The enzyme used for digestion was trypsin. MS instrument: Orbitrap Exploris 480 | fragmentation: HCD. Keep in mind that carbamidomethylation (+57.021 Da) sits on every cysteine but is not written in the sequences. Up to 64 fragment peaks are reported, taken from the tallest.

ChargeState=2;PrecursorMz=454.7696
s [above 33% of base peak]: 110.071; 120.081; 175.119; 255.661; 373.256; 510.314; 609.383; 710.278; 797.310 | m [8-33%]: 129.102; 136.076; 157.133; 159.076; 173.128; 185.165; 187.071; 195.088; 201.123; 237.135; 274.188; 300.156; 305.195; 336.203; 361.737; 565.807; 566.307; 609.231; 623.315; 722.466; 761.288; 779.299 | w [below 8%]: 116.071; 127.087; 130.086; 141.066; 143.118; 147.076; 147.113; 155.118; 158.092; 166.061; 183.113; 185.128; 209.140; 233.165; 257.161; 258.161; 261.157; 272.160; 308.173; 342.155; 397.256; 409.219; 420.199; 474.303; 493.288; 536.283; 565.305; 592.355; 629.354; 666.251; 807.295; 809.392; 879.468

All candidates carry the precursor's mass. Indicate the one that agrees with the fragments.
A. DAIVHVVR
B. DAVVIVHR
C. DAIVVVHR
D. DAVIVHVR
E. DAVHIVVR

A: DAIVHVVR. Matches (b and y ions) = 13 for A, 5 for B, 10 for C, 8 for D and 8 for E.

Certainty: confident
Fragment annotation: imm. H = 110.071 | int AI-CO = 157.133 | y1-NH3 = 158.092 | a2 = 159.076 | y1 = 175.119 | int AI = 185.128 | b2 = 187.071 | int VH-CO = 209.140 | int VH = 237.135 | y4^2 = 255.661 | y2-NH3 = 257.161 | a3 = 272.160 | y2 = 274.188 | b3 = 300.156 | y5^2 = 305.195 | int VHV = 336.203 | y6^2 = 361.737 | y3 = 373.256 | y7^2 = 397.256 | y4-NH3 = 493.288 | y4 = 510.314 | b5 = 536.283 | y5-NH3 = 592.355 | y5 = 609.383 | y6 = 722.466